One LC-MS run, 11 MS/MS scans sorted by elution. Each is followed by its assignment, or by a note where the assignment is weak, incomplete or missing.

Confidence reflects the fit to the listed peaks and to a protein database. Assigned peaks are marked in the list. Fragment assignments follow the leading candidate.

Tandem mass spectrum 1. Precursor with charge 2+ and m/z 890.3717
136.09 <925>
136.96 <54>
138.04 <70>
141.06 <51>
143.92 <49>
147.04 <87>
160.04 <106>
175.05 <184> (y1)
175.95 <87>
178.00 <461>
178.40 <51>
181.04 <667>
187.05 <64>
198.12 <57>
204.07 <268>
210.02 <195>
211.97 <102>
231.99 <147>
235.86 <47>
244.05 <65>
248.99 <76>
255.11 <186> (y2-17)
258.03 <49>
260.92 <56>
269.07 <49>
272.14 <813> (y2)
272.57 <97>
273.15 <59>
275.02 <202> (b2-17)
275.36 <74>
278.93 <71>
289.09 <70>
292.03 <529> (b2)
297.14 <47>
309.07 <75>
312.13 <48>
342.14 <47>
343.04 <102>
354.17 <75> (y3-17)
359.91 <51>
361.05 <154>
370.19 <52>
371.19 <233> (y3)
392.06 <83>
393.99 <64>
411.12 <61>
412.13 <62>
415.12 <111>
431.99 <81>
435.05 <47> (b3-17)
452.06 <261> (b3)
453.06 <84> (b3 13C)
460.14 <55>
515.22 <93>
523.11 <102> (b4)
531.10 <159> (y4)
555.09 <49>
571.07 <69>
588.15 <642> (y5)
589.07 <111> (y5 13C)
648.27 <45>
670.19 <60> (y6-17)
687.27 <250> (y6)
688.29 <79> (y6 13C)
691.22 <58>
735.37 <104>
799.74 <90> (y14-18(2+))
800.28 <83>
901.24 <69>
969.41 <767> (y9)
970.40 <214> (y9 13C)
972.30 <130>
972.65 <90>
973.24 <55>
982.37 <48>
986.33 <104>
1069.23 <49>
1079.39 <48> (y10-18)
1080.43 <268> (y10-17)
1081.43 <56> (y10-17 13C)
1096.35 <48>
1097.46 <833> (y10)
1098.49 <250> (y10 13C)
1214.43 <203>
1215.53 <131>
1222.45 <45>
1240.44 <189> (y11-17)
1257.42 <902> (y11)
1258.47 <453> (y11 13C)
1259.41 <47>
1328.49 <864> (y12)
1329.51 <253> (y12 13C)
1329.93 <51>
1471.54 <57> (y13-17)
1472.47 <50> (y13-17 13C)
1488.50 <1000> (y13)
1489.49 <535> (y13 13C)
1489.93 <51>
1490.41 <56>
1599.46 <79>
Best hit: YQC(cam)AC(cam)QD(-h2o)GQVGC(cam)VPR (85%); or anything else (15%)
Explained intensity: 61%
Neutral mass: 1778.729 Da
Order not fixed by the main ion series: Y1-Q2, D7-Q9

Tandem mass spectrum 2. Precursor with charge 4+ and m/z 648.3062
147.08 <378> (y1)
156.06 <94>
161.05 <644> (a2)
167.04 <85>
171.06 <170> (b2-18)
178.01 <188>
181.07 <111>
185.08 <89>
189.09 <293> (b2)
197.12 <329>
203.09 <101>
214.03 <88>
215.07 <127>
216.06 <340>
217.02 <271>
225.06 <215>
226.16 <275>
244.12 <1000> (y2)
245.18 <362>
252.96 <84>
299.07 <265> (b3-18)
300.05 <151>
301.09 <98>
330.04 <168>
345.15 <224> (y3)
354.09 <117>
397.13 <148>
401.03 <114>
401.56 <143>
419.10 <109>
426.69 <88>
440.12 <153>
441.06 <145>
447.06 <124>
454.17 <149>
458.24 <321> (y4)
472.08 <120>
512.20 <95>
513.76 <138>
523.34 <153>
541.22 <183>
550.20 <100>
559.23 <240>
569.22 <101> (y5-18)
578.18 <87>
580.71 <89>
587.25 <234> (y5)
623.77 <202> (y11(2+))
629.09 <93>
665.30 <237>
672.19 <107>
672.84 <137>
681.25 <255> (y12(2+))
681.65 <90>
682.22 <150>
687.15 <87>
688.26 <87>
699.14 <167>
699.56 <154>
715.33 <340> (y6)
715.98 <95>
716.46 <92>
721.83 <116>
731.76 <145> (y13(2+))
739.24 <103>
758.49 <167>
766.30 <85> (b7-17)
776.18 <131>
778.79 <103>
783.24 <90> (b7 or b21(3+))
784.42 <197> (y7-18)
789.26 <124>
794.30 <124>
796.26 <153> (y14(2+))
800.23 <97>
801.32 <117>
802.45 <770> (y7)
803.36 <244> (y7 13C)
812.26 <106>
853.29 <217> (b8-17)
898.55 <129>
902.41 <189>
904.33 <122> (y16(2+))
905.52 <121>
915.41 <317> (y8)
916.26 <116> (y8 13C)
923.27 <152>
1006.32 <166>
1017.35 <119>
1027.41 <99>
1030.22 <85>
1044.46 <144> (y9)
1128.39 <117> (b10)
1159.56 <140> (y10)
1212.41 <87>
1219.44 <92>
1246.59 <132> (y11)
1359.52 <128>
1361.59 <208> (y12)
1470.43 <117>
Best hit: TSQLTDHSEETN(deam)SDELSKELTPK (95%)
Explained intensity: 44%
Neutral mass: 2589.196 Da
Order not fixed by the main ion series: T1-S2, Q3-H7, S8-E9

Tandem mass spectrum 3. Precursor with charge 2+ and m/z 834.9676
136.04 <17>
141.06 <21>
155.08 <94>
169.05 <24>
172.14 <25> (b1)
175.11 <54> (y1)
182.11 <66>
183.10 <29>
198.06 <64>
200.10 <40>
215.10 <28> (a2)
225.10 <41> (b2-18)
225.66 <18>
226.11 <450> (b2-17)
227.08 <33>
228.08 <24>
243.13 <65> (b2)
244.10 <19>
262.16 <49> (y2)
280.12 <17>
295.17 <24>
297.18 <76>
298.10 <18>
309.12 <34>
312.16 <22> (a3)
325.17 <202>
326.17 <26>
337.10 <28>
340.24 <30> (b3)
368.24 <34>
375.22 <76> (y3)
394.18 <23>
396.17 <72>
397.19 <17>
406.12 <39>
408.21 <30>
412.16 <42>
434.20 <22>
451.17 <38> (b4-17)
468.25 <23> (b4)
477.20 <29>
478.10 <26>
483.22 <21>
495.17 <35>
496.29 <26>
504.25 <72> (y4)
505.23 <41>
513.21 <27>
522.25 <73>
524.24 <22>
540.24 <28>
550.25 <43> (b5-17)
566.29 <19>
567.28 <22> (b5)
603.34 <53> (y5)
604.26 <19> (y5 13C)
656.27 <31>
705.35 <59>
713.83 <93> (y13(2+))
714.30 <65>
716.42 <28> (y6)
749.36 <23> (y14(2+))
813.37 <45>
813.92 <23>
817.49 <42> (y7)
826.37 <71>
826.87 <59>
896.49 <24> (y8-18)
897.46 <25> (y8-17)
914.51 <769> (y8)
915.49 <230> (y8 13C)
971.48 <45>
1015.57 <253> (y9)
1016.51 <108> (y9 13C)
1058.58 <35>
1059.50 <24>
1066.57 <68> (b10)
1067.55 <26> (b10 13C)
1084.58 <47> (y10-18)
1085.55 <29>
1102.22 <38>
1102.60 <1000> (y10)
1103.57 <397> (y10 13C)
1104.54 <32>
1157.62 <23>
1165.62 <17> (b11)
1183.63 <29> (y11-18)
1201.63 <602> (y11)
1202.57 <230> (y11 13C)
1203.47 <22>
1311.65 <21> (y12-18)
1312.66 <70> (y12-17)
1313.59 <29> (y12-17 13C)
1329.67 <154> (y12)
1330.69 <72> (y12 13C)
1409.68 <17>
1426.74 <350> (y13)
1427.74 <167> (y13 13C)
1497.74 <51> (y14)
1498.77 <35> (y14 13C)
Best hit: (carb)-KAPQVSTPTLVEISR (90%)
Explained intensity: 74%
Neutral mass: 1667.921 Da
Order not fixed by the main ion series: none

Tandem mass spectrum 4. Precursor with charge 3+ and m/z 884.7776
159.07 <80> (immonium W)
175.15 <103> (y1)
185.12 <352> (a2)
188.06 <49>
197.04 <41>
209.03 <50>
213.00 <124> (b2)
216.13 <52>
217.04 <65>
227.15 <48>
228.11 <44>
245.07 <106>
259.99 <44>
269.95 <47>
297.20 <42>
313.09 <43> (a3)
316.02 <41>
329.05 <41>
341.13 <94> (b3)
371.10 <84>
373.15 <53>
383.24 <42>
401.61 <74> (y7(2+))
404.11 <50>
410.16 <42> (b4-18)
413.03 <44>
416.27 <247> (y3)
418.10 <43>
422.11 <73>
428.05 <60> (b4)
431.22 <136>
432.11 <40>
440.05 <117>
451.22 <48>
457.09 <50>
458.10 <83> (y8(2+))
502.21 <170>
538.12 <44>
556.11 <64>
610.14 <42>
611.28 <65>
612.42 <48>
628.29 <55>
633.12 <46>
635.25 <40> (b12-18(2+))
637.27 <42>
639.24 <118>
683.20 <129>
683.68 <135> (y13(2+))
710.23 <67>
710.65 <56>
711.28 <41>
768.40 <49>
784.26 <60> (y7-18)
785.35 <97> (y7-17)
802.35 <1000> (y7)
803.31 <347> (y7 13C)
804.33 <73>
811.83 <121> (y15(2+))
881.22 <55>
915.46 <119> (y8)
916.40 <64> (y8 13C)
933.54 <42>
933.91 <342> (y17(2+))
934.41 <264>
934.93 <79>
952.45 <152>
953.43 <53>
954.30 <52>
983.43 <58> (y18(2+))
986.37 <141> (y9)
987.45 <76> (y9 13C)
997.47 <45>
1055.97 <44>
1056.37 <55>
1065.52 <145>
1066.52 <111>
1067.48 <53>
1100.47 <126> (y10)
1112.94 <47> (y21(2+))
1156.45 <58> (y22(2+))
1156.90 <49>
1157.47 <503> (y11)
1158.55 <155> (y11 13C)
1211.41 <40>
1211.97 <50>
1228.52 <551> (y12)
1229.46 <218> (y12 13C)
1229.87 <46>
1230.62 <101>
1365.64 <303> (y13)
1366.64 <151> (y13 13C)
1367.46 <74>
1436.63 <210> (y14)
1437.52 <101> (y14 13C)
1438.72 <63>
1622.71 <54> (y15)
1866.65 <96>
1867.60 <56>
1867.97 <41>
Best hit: LVQSDGSVPFWAHAGNAIPSSDQIR (99%)
Explained intensity: 60%
Neutral mass: 2651.311 Da
Termini: one end was not made by the enzyme
Order not fixed by the main ion series: L1-V2, D5-S7, P9-F10, P19-D22, Q23-I24

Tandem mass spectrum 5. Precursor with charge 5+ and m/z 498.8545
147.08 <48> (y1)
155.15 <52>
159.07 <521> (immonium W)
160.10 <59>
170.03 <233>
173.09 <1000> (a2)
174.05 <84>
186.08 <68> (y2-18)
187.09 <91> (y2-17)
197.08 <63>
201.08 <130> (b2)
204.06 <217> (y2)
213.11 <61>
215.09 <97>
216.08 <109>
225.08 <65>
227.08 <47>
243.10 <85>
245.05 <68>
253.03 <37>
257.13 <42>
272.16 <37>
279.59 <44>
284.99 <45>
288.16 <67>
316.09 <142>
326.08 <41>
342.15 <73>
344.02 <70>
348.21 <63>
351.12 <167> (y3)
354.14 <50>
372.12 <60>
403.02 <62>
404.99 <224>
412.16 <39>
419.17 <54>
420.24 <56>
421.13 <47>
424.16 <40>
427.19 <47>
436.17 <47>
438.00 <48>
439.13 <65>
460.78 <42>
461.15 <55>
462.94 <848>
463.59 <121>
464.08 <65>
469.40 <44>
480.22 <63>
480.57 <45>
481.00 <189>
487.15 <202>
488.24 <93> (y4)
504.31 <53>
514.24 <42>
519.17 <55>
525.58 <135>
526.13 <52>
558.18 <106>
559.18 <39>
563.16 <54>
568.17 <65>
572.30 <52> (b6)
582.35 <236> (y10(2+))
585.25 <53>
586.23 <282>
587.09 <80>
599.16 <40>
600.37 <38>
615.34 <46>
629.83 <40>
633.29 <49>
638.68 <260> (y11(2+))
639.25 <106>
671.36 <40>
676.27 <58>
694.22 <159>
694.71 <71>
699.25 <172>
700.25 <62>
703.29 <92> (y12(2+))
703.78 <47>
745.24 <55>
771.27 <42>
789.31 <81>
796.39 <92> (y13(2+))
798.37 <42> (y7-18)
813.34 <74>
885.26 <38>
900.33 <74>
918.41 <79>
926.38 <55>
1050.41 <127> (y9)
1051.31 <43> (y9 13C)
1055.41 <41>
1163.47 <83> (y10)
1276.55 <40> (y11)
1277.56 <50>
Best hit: TVGGKEDVIWELLN(-nh3)HAQEHFGK (60%); or TVGGKEDVIWELLNHAQ(-nh3)EHFGK (10%); or anything else (30%)
Neutral mass: 2489.236 Da

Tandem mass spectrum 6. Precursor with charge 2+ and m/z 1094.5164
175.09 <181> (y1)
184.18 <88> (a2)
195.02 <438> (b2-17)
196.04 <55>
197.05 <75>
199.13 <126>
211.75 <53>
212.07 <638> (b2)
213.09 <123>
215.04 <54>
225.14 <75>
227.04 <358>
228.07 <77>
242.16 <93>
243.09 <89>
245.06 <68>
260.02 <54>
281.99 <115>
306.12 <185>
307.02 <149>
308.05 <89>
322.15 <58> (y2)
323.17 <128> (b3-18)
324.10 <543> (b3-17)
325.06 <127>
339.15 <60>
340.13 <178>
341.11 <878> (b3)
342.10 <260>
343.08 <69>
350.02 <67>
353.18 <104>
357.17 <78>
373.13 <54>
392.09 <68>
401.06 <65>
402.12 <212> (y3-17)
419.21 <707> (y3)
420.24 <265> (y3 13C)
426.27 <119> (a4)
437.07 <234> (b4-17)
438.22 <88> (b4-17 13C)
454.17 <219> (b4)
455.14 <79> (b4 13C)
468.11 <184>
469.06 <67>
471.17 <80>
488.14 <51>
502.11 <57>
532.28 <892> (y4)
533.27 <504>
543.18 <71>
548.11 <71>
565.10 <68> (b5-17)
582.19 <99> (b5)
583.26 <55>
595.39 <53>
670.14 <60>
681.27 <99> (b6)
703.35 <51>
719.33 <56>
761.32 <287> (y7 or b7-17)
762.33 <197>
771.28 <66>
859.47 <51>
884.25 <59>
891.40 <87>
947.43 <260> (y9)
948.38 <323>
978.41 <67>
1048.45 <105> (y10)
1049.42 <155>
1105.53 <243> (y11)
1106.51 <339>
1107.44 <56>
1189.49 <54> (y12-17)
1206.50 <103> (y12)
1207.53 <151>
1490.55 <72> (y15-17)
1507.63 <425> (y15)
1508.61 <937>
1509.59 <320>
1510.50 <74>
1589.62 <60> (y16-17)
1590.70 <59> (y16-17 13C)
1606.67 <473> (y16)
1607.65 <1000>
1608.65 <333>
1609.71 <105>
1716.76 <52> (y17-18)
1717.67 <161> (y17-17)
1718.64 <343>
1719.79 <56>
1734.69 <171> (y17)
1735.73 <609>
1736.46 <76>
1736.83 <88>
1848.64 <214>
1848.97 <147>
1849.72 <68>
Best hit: NPELQVD(-h2o)FGTGTGEGGDIPFR (85%); or anything else (15%)
Explained intensity: 46%
Neutral mass: 2187.018 Da
Order not fixed by the main ion series: N1-P2, D7-G9, G13-D17

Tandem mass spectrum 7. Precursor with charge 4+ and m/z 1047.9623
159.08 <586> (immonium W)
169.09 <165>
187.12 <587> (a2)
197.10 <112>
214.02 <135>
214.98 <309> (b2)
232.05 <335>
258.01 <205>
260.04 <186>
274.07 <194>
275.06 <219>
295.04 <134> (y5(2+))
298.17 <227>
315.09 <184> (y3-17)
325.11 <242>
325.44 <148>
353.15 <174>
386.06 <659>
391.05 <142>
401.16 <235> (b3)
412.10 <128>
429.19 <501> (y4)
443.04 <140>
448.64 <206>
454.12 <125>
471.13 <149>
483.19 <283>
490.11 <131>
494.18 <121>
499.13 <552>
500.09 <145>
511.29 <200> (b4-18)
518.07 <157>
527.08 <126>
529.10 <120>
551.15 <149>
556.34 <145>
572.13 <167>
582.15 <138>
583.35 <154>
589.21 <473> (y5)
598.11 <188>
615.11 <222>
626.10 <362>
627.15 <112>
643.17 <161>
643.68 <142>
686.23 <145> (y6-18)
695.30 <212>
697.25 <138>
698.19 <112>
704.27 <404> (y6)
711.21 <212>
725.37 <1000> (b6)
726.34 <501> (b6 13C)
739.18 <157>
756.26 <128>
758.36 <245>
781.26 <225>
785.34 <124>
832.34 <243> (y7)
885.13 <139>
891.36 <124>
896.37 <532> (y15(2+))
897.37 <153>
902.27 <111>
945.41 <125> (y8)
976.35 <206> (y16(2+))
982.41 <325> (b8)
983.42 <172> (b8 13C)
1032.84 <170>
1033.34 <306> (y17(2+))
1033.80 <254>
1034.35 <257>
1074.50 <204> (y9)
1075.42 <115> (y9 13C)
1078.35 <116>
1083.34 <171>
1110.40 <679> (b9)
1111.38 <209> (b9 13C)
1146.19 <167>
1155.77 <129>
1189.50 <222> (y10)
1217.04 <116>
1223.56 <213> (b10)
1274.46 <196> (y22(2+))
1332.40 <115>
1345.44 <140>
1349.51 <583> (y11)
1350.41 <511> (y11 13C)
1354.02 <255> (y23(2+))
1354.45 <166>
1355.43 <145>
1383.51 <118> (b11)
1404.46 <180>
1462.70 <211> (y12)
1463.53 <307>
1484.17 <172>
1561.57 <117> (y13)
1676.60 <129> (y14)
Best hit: DVWKPVPC(cam)QIC(cam)VC(cam)DN(-nh3)GNVLC(cam)DDVIC(cam)DELKDC(cam)PNAK (35%); or DVWKPVPC(cam)QIC(cam)VC(cam)DNGN(-nh3)VLC(cam)DDVIC(cam)DELKDC(cam)PNAK (35%); or anything else (30%)
Neutral mass: 4187.820 Da

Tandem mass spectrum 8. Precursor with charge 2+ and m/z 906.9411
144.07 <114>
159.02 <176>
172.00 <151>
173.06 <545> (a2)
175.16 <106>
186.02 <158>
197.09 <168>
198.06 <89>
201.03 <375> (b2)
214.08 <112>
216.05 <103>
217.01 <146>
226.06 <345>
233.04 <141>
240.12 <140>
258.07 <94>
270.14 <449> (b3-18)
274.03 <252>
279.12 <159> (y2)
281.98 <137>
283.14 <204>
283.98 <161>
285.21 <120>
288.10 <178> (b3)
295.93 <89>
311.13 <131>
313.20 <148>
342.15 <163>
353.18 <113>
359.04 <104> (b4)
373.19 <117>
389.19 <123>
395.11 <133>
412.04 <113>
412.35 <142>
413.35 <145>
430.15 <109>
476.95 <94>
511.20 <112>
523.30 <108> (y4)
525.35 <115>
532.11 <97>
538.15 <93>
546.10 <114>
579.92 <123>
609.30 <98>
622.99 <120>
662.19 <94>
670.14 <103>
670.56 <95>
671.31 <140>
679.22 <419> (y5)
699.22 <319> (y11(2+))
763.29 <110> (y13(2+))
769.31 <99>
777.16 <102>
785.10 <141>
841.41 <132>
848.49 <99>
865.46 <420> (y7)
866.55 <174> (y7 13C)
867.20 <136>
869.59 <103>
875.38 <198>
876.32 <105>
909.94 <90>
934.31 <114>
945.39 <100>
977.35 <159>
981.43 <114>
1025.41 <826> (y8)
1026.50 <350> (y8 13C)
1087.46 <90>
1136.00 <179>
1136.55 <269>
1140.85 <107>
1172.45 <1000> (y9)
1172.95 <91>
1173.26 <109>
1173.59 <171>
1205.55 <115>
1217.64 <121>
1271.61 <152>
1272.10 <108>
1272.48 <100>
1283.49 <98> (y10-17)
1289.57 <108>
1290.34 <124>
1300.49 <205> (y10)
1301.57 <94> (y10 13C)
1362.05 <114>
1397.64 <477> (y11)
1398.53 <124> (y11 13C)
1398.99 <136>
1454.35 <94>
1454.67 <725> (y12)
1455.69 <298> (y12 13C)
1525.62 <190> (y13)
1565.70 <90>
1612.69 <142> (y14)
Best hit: SLSAGPQFC(cam)ADRPFLF (99%)
Explained intensity: 45%
Neutral mass: 1811.868 Da
Termini: one end was not made by the enzyme
Order not fixed by the main ion series: S1-L2, A10-D11, P13-F14, L15-F16

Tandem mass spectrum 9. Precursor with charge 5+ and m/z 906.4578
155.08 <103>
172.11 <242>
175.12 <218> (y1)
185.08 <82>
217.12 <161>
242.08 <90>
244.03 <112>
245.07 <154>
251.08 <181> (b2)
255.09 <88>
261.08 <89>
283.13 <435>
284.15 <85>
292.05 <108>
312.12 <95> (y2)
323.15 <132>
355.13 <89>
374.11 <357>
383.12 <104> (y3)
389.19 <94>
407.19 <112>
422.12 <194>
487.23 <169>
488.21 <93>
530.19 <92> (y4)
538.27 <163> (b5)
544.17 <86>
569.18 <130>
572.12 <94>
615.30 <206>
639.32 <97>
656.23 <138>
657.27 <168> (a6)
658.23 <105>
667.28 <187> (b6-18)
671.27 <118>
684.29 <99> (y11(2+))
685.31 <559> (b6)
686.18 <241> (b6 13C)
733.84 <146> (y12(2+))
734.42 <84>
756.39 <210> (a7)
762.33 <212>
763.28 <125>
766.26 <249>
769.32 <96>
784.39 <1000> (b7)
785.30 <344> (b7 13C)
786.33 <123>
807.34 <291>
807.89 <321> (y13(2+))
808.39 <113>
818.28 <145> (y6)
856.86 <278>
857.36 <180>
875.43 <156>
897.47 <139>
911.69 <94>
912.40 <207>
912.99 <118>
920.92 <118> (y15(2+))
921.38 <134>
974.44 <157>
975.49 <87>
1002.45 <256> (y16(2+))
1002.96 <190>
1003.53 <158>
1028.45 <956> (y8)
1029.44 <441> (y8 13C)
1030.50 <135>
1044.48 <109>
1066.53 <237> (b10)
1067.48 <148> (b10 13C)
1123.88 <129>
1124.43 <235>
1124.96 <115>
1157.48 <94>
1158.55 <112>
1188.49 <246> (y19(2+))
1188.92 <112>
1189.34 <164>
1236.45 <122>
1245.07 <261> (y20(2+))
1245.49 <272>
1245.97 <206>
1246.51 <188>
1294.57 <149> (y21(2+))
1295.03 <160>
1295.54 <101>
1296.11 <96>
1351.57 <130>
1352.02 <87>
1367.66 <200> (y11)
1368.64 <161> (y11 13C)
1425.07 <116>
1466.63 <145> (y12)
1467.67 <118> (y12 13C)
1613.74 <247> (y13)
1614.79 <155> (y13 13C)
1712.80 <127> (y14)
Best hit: LHTDAFVPGQPFELQFLVLENEYQVFVNN(-nh3)KPIC(cam)QFAHR (40%); or LHTDAFVPGQPFELQFLVLENEYQVFVN(-nh3)NKPIC(cam)QFAHR (35%); or anything else (25%)
Neutral mass: 4527.253 Da

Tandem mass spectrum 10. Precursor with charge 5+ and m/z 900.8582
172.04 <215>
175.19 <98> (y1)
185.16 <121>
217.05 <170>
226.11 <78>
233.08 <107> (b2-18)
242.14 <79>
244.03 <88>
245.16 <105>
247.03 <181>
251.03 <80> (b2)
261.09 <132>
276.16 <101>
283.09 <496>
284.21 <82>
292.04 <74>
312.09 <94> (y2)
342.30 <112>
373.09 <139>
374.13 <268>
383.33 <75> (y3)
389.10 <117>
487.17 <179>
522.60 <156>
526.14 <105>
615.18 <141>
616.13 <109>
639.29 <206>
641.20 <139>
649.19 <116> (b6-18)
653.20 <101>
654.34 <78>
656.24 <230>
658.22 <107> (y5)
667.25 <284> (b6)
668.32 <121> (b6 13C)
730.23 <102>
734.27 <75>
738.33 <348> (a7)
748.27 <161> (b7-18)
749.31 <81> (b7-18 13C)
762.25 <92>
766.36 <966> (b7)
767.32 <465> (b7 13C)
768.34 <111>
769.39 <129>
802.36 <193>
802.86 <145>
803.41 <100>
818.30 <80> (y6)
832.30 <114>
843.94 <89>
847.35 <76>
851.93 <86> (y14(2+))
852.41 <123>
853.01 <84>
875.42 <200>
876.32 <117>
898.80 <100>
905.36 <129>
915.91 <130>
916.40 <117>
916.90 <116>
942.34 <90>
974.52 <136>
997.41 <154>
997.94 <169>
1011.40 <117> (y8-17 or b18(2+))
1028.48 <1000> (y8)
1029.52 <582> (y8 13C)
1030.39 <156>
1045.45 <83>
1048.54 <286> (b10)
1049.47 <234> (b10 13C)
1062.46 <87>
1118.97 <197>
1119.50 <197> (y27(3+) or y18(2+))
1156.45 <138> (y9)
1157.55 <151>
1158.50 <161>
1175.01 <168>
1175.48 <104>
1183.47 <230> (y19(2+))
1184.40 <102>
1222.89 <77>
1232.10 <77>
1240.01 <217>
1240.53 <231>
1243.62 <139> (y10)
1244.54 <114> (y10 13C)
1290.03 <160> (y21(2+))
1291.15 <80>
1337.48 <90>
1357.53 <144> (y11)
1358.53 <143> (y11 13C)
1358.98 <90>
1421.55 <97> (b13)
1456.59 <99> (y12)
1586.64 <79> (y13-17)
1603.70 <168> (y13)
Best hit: LHTD(-h2o)AFVPGQPFELQFLVLENEYQVFVNSKPIC(cam)QFAHR (75%); or LHT(-h2o)DAFVPGQPFELQFLVLENEYQVFVNSKPIC(cam)QFAHR (15%)
Neutral mass: 4499.255 Da

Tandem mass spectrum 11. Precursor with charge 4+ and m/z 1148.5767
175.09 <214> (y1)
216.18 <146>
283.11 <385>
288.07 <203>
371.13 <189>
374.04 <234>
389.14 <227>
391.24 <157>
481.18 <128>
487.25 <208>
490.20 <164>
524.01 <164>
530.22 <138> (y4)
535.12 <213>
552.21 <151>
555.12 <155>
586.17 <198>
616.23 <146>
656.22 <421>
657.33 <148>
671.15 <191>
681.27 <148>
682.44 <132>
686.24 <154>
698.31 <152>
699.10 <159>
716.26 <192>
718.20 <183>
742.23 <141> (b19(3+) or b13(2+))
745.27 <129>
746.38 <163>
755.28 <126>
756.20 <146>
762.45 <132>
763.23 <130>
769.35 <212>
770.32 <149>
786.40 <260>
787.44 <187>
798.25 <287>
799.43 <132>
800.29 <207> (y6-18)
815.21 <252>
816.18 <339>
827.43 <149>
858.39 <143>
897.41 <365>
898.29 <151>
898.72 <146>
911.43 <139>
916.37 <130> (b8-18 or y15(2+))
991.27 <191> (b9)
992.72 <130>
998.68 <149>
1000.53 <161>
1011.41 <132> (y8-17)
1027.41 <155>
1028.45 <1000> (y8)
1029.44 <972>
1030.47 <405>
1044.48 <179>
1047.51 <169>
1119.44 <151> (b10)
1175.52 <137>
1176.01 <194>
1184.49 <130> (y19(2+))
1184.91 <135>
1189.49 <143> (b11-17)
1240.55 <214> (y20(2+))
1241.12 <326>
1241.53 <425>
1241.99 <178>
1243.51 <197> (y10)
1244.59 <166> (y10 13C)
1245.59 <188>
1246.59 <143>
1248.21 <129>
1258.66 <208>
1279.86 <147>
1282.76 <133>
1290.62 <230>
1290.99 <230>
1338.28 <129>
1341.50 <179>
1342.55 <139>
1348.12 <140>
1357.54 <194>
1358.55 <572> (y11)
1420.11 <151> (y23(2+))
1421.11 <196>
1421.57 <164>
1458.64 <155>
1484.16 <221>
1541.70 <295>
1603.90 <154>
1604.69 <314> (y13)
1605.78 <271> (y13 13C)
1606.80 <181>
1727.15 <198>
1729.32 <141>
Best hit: VRTDAFM(ox)PGQSFELRFLVLENEYQVFVN(deam)SKPIC(cam)QFAHR as its M+1 isotope (20%); or VRTDAFM(ox)PGQSFELRFLVLENEYQVFVNSKPIC(cam)Q(deam)FAHR as its M+1 isotope (5%); or VRTDAFM(ox)PGQSFELRFLVLEN(deam)EYQVFVNSKPIC(cam)QFAHR as its M+1 isotope (5%); or anything else (70%)
Neutral mass: 4590.278 Da (M+1 peak)

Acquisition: Digestion enzyme: trypsin. Acquired with HCD fragmentation. The fragment scans are low resolution (about ±0.5 m/z).